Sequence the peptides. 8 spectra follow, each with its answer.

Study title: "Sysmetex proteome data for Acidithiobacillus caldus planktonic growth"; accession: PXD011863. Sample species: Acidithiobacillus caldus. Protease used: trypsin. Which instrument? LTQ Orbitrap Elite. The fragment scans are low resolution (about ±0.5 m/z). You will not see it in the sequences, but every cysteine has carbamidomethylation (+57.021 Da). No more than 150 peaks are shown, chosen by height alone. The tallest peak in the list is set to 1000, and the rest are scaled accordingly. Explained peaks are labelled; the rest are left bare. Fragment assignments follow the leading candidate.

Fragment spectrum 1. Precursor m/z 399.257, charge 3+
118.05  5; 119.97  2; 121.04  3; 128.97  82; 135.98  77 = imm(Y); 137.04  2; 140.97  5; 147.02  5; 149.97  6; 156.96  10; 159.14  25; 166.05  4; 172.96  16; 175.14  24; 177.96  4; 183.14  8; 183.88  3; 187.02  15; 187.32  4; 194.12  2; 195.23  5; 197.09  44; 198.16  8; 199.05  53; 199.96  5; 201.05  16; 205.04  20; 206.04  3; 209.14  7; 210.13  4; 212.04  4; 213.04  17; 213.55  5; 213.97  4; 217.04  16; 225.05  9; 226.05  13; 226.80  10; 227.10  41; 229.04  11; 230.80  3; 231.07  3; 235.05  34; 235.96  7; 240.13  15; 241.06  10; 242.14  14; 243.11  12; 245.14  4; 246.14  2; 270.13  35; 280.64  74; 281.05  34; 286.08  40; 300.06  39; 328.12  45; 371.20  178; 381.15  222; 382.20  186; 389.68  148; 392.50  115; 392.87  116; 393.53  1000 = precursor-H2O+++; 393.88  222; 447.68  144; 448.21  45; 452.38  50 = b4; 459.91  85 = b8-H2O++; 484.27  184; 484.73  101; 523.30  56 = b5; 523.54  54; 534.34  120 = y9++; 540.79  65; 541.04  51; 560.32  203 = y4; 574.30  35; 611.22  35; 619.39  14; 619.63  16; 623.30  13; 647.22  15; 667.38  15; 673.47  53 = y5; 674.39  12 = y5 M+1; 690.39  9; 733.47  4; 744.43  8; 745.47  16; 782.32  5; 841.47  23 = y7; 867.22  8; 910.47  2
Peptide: KLLPALYHLK (confidence 99%)
Bond coverage: 5 of 9

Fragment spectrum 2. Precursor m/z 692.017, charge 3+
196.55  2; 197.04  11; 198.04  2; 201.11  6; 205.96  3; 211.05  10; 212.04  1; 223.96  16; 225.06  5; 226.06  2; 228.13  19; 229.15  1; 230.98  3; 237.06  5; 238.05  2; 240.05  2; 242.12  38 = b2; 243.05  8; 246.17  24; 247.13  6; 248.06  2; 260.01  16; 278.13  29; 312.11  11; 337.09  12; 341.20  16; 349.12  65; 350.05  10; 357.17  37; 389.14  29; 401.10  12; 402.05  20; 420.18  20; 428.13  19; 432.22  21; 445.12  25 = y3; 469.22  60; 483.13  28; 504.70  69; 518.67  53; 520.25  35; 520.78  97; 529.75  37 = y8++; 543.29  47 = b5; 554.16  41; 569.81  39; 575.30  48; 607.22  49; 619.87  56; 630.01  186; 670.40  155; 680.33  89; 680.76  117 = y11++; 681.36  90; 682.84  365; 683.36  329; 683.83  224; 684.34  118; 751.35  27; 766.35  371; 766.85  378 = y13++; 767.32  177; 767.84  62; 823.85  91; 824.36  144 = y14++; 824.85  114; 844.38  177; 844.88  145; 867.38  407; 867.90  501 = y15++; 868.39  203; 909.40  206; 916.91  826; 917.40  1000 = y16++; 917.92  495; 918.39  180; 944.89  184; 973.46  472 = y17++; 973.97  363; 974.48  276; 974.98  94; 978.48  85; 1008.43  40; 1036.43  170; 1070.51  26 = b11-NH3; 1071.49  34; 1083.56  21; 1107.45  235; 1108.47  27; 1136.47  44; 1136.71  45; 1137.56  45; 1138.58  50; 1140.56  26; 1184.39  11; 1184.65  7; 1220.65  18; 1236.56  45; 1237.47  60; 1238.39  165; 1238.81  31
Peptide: KIVSDGNGMNAWVAWRNR (confidence 99%)
Bond coverage: 8 of 17

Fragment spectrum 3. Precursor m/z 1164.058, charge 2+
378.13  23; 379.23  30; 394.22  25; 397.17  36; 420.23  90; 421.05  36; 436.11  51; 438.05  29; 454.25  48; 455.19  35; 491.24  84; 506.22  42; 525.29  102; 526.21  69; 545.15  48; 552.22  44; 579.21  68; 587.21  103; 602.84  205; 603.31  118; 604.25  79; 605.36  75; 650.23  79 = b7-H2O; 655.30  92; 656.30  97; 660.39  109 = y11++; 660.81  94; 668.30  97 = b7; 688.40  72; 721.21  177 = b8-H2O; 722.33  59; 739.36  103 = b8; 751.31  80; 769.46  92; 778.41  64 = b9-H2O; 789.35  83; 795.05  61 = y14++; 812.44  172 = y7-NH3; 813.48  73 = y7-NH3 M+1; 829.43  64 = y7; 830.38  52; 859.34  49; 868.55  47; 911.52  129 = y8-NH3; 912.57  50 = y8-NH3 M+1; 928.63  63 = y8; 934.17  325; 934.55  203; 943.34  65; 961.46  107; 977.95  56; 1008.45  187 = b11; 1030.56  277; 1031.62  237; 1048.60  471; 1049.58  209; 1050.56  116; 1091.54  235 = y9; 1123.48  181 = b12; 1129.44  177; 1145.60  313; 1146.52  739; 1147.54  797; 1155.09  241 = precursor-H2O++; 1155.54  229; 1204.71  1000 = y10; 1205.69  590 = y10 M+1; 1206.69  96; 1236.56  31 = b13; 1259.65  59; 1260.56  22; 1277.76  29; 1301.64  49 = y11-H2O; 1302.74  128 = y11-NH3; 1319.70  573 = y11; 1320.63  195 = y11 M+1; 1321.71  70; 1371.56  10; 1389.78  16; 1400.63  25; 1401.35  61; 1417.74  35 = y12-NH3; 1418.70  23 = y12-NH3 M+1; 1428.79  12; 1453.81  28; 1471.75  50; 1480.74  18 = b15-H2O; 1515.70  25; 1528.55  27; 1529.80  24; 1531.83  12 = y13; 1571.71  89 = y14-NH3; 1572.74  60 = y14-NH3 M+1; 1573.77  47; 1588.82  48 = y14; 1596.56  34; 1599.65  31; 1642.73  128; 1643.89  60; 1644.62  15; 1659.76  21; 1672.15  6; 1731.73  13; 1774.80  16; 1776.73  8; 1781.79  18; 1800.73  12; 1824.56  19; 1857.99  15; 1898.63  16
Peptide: AASGSYMAGPDDIYVSPSQVRR (confidence 90%)
Bond coverage: 8 of 21

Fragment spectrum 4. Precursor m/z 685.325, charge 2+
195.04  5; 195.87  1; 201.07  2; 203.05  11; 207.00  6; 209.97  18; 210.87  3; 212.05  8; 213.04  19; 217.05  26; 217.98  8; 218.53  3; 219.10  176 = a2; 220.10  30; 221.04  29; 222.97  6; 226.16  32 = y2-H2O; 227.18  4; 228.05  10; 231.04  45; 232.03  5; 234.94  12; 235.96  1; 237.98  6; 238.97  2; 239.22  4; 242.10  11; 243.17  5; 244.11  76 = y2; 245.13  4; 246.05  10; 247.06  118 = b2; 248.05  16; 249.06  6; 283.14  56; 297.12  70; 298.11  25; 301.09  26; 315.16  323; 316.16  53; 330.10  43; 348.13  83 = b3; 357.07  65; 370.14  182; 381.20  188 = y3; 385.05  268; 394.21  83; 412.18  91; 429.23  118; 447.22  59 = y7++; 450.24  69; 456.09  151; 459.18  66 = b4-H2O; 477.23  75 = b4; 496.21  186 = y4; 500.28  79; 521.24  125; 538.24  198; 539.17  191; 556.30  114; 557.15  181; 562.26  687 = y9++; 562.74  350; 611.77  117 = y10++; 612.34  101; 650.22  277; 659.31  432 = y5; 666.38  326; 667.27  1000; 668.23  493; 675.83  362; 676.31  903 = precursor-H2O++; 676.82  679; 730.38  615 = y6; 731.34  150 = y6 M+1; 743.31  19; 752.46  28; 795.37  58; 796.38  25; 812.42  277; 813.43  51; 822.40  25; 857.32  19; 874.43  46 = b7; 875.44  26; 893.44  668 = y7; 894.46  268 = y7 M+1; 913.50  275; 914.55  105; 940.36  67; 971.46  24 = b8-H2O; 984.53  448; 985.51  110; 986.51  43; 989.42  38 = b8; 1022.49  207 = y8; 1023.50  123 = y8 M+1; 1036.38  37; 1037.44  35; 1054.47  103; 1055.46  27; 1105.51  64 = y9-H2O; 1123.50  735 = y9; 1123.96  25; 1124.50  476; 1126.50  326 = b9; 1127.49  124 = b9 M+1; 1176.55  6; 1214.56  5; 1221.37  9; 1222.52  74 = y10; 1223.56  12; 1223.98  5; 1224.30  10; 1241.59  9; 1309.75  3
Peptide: FVTEYAYDHPK (confidence 99%)
Bond coverage: 9 of 10

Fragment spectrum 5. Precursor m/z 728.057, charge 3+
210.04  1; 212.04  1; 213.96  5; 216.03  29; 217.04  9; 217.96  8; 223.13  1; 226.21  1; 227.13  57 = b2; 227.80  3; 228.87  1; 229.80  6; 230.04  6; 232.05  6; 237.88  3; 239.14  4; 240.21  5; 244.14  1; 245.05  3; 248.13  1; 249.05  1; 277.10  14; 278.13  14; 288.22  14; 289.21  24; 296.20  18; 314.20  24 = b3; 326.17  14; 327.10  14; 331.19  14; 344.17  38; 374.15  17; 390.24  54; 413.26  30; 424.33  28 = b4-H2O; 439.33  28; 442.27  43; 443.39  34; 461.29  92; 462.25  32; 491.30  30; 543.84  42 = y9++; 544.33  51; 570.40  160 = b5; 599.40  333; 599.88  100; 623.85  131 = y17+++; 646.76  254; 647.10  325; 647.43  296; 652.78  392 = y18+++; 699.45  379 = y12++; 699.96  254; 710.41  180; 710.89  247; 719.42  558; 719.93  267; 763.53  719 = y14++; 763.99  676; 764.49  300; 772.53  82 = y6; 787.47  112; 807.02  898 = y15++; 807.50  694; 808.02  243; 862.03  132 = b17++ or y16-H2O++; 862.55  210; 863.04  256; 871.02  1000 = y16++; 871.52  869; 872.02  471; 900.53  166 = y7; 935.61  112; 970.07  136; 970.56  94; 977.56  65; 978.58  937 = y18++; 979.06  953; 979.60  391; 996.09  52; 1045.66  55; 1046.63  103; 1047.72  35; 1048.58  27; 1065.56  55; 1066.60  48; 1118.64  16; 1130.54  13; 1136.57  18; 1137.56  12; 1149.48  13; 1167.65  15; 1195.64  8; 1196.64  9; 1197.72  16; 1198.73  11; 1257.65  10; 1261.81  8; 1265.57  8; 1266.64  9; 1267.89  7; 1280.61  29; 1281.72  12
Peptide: LLSQQSGAPVDSVQQALRER (confidence 90%)
Bond coverage: 9 of 19

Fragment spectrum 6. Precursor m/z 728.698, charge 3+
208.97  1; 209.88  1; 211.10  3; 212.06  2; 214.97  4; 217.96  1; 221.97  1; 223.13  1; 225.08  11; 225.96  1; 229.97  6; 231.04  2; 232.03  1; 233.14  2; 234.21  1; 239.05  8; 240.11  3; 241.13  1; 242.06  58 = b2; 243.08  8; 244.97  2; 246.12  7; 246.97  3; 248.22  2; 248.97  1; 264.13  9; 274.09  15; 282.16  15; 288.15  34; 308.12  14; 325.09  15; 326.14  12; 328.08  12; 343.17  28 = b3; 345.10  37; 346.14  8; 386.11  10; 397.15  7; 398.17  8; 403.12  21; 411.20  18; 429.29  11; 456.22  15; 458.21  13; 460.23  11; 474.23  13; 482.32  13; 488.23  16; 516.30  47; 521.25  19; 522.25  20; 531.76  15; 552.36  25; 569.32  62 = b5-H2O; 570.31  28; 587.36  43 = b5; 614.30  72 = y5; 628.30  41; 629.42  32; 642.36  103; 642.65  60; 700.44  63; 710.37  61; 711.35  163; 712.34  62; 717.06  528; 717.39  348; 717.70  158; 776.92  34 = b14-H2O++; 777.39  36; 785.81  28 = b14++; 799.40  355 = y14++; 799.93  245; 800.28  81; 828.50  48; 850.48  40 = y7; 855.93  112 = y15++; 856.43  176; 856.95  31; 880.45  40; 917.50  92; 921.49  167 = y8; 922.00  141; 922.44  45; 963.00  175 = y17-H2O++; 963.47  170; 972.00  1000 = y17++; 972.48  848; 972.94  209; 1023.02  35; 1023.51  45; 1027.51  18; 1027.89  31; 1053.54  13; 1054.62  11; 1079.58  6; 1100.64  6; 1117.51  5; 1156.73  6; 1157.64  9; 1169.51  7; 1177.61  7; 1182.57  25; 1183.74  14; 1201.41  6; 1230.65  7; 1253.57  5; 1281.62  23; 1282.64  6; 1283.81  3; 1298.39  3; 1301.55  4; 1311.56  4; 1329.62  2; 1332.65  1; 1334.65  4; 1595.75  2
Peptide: LQTMLPSMMVMAHVPVNER (confidence 90%)
Bond coverage: 7 of 18

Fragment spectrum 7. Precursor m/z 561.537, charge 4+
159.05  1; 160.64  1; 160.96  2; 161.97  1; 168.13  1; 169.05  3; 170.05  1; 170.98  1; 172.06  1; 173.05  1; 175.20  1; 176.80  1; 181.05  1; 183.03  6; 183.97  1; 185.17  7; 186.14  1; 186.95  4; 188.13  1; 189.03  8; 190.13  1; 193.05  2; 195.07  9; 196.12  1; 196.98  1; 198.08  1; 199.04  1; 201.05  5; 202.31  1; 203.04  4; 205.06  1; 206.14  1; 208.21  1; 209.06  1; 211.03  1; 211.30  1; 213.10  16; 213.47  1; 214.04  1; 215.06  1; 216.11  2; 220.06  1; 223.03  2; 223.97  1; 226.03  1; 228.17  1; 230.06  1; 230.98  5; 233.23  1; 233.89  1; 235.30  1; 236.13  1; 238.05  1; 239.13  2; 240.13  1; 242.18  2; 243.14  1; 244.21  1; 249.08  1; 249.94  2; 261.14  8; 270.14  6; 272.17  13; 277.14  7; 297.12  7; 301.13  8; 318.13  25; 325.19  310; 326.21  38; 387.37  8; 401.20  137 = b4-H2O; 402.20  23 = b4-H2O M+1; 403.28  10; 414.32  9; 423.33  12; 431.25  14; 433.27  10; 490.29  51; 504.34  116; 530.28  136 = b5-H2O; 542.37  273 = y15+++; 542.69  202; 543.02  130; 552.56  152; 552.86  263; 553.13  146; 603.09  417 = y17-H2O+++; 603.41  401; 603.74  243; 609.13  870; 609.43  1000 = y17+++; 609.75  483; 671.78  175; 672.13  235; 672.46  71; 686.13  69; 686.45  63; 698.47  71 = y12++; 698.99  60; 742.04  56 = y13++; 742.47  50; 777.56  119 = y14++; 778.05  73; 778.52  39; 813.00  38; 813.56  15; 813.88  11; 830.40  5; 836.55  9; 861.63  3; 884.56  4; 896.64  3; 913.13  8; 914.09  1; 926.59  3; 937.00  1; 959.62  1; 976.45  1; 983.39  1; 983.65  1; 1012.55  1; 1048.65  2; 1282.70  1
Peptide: ETGMEAAASLADLVQHLPHPR (confidence 90%)
Bond coverage: 5 of 20

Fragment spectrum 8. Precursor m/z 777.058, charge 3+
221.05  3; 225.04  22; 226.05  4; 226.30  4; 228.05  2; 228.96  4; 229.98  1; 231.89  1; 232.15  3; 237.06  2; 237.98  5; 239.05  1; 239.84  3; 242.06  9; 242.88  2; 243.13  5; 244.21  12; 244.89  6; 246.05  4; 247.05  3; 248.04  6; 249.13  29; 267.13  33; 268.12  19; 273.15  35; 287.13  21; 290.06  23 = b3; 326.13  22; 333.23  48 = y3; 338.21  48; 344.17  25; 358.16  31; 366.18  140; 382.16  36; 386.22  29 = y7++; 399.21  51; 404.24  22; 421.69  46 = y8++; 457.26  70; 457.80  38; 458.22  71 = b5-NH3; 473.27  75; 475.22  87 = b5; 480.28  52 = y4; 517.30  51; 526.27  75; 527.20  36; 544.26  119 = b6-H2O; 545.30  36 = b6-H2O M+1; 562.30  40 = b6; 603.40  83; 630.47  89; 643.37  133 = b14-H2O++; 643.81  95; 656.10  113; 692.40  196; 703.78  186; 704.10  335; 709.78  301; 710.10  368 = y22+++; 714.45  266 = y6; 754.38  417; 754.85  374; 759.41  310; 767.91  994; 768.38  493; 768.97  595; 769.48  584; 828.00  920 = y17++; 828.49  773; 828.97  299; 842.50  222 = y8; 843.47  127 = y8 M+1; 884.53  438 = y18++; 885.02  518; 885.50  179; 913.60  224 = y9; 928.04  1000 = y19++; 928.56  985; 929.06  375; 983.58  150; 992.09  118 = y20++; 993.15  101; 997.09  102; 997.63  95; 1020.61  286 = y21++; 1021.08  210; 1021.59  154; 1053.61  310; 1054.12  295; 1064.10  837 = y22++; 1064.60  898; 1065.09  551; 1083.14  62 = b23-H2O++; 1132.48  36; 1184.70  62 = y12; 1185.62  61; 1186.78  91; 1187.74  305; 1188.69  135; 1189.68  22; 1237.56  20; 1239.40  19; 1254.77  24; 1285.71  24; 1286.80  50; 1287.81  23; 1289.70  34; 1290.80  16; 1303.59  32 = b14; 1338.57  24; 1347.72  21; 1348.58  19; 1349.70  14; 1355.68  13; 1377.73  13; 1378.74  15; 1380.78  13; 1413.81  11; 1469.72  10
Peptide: AMSGQSLADQGVSAIAAGPHFSVK (confidence 99%)
Bond coverage: 14 of 23